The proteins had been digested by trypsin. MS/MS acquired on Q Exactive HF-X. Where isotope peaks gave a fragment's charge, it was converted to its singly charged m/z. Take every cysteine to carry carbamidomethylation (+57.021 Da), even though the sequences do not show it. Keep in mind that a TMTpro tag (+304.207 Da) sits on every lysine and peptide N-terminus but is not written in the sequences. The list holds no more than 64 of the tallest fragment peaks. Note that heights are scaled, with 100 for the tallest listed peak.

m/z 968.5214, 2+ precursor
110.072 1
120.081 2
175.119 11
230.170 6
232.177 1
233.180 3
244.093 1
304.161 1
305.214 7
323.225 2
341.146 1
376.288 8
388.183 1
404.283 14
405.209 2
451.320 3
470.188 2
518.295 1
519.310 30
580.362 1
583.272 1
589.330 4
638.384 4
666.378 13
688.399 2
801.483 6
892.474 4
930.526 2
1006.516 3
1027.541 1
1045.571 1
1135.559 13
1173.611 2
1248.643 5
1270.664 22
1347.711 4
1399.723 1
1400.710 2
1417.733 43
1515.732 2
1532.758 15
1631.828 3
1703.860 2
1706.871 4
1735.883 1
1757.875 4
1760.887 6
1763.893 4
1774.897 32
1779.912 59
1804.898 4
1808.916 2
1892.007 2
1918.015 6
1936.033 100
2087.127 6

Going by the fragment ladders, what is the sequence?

From precursor m/z 968.5214 and charge 2+, the neutral mass comes to 1935.028 Da.

The y series goes from the C-terminus, and its starting value is water plus a proton (19.018):
y1 175.119: +156.101 = R
y2 304.161: +129.042 = E
y3 405.209: +101.048 = T
y4 518.295: +113.086 = L/I
y5 589.330: +71.035 = A
y6 688.399: +99.069 = V
y7 801.483: +113.084 = L/I
y8 930.526: +129.043 = a gap consistent with E
y10 1173.611: +243.085 = possibly D + Q, or E + N, or G + W
y11 1270.664: +97.053 = P
y12 1417.733: +147.069 = F
y13 1532.758: +115.025 = D
How far from the last y ion to MH+? 403.28 = V with the terminal +304.21

The b ladder begins at 1.007 (a proton) and is read from the N-terminus:
b1 404.283: +403.276 = V with the terminal +304.21
b2 519.310: +115.027 = D
b3 666.378: +147.068 = F
b5 892.474: +226.096 = possibly E + P
b6 1006.516: +114.042 = N
b7 1135.559: +129.043 = a gap consistent with E
b8 1248.643: +113.084 = L/I
b9 1347.711: +99.068 = V

Between the cleavages of b 892.474 and y 1173.611, by the precursor mass: 129.04 = E

Putting the steps together: VDFPEN[129.043 Da]LVALTER. This is not a full sequence. Leu and Ile weigh the same, so both are written L.

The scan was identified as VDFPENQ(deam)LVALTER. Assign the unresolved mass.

Q(deam) accounts for the 129.043 gap (calc. 129.043).
Whole peptide: calculated 1935.027 Da, measured 1935.028.

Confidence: 99%
Identified fragments: prec 1936.033; y12 1417.733; b2 519.310; y11 1270.664; y13 1532.758; b1 404.283; b3 666.378; b7 1135.559; y1 175.119; a1 376.288; cleaved tag 305.214; y7 801.483; b8 1248.643; b9 1347.711; a3 638.384; y5 589.330; b5 892.474; b6 1006.516; y6 688.399; y3 405.209; PENQ(deam) internal 470.188; y8 930.526; y10 1173.611; y13-NH3 1515.732; immonium F 120.081; PEN internal 341.146; y4 518.295; PENQ(deam)L internal 583.272; y12-H2O 1399.723; y3-NH3 388.183; y2 304.161; y9-NH3 1027.541; EN internal 244.093